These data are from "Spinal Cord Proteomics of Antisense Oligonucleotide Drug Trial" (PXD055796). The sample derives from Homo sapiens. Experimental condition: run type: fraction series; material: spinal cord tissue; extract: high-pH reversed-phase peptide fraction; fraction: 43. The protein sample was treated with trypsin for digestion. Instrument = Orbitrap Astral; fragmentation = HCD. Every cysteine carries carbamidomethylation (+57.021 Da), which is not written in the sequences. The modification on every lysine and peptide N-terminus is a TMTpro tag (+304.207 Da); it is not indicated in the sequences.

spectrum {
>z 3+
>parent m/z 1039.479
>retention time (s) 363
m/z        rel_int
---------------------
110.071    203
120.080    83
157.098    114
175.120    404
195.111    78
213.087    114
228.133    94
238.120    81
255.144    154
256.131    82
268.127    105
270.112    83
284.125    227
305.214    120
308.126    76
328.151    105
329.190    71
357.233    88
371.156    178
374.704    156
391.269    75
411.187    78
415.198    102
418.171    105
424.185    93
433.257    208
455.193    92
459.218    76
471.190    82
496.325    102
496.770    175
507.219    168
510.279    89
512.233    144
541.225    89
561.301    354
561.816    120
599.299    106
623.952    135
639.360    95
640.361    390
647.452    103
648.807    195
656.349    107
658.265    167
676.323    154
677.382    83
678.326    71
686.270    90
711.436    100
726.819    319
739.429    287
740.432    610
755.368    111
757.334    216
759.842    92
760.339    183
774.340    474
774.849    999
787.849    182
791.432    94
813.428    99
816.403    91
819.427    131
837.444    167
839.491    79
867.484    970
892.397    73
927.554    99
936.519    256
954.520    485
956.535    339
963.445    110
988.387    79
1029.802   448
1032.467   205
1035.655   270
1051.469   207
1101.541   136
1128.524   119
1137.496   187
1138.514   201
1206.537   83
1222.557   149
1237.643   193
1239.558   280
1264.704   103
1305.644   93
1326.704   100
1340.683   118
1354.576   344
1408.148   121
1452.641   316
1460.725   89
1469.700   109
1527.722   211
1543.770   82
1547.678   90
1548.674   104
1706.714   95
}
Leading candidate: STFVQSPADACTPPDTSSASEDEGSLR (prob. 90%)
Intensity explained: 34%
Bonds covered: 12 of 26
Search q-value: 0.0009
Source protein: Disco-interacting protein 2 homolog B (DIP2B, Q9P265)
Organism: Homo sapiens
Fragment ions:
  175.12 y1
  561.30 y5
  676.32 y6
  892.40 y8
  963.45 y9
  1137.50 y11
  1547.68 y15
  774.34 y15^2
  640.36 b3
  739.43 b4
  867.48 b5
  954.52 b6
  1237.64 b9
  1032.47 y10-H2O
  1354.58 y26-NH3^2
  936.52 b6-H2O
  711.44 a4
  839.49 a5
  284.13 internal-PAD
  371.16 internal-SPAD
  411.19 internal-TPPD
  120.08 immonium F
  305.21 tag ion
  1548.67 y15 isotope